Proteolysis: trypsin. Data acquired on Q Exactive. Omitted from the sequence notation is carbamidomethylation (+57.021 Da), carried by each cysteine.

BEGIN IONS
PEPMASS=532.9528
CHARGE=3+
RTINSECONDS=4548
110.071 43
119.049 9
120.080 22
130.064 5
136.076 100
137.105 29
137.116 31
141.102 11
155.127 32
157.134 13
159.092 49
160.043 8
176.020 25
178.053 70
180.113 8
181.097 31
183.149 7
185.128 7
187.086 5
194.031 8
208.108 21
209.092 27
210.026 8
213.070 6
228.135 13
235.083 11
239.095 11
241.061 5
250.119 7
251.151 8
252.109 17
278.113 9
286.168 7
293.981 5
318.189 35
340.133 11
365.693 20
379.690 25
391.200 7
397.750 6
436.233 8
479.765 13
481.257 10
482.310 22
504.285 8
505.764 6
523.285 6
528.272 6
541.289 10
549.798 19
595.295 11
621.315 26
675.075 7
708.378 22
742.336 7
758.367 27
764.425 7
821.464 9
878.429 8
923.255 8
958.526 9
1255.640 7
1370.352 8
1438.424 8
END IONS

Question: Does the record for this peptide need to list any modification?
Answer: Yes. Mods: a heavy SILAC label on K12.

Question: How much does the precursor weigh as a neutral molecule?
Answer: The value is 1595.837 Da, the product of (m/z − 1.00728) and 3.

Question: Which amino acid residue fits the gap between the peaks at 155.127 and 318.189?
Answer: Between the peaks lies a gap of 163.062, matching tyrosine (Y), for which the residue mass is 163.063.

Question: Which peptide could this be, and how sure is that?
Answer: {"QPLWNHLLNYYK[Label:13C(6)15N(2)]": "secure, 99%"}

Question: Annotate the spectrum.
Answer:
155.127: y1 +K[Label:13C(6)15N(2)]
318.189: y2 +Y
481.257: y3 +Y
595.295: y4 +N
708.378: y5 +L
821.464: y6 +L
958.526: y7 +H
479.765: y7(2+)
137.116: y1-18
528.272: y8-17(2+)
208.108: b2-18
209.092: b2-17
621.315: b5-18
758.367: b6-18
379.690: b6-18(2+)
436.233: b7-18(2+)
549.798: b9-18(2+)
228.135: LN internal
250.119: NY-28 internal
251.151: HL internal
252.109: NH internal
278.113: NY internal
391.200: LNY internal
504.285: LLNY internal
110.071: imm H
136.076: imm Y
159.092: imm W